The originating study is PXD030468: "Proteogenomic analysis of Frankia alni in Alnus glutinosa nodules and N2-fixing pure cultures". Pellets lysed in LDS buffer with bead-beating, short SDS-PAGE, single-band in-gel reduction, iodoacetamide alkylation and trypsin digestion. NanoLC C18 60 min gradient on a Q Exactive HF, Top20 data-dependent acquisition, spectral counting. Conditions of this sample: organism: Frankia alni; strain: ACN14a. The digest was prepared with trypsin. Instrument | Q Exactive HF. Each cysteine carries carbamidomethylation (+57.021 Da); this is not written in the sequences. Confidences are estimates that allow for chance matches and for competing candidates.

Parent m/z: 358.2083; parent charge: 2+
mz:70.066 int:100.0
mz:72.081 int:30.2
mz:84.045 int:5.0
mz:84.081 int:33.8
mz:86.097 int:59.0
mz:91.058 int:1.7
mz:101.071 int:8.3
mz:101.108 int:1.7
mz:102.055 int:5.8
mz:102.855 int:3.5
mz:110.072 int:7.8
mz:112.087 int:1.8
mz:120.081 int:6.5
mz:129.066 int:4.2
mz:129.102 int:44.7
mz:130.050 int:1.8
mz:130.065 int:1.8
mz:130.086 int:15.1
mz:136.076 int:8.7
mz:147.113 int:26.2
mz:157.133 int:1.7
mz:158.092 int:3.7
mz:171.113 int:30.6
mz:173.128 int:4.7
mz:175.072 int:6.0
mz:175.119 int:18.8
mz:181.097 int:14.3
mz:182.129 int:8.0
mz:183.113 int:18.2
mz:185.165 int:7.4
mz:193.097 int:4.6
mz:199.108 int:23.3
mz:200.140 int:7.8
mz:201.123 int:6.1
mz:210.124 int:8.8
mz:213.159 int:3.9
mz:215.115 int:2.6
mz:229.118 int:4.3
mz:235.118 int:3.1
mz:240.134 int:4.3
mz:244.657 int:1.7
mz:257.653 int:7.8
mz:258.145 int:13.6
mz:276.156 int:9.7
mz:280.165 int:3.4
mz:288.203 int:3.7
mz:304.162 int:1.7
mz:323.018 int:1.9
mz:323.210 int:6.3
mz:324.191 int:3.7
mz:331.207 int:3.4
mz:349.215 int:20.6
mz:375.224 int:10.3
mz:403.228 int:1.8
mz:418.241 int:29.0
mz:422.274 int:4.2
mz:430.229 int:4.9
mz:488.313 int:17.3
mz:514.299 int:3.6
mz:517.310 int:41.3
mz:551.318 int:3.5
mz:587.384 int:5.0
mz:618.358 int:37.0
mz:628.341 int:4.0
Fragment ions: 70.066 is immonium P, 72.081 is immonium V, 112.087 is immonium R-17, 158.092 is y1-17, 171.113 is a2, 173.128 is int(TV-28), 175.119 is y1, 181.097 is b2-18, 183.113 is int(TV-18), 199.108 is b2, 201.123 is int(TV), 215.115 is y2-17, 280.165 is b3-18, 331.207 is y3, 418.241 is y4, 517.310 is y5, 618.358 is y6
Assignment: PTVSVGR
Certainty: probable, 95%
Alternatives: none
PTMs: none
Elemental formula: C30H54N10O10
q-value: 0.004